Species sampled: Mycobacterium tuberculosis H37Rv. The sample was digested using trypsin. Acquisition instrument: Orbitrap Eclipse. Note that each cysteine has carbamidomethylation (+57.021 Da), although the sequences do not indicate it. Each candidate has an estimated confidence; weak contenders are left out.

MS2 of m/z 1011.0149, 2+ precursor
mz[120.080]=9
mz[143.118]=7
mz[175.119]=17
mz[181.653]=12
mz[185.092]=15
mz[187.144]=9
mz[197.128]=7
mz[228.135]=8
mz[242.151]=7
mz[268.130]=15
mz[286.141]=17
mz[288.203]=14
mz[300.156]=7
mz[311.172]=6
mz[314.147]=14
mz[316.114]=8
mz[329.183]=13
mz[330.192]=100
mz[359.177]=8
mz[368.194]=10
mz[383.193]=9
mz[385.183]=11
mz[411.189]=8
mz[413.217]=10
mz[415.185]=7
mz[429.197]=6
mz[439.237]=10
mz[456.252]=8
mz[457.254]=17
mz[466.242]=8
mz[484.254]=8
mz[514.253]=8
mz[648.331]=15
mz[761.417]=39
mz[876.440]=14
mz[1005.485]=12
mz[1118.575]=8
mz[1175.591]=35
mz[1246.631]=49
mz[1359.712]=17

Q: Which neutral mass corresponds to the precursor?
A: First m/z − 1.00728, then × 2: 2020.015 Da.

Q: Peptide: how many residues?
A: It contains 19 residues.

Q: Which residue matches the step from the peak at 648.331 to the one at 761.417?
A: The gap is 113.086, which matches leucine or isoleucine (L/I), residue mass 113.084.

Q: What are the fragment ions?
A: 175.12 [y1] | 288.20 [y2] | 648.33 [y6] | 761.42 [y7] | 876.44 [y8] | 1005.49 [y9] | 1118.58 [y10] | 1175.59 [y11] | 1246.63 [y12] | 1359.71 [y13] | 456.25 [y4-H2O] | 185.09 [b2-H2O] | 286.14 [b3-H2O] | 514.25 [b5-NH3] | 228.14 [internal LN] | 242.15 [internal IAG] | 300.16 [internal GLE] | 311.17 [internal TLN-H2O] | 329.18 [internal TLN] | 359.18 [internal LNM] | 415.19 [internal GLED]

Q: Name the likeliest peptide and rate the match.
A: TTTLNMIAGLEDISSGELR - secure, 99%

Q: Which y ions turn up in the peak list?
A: y1, y2, y6, y7, y8, y9, y10, y11, y12 and y13.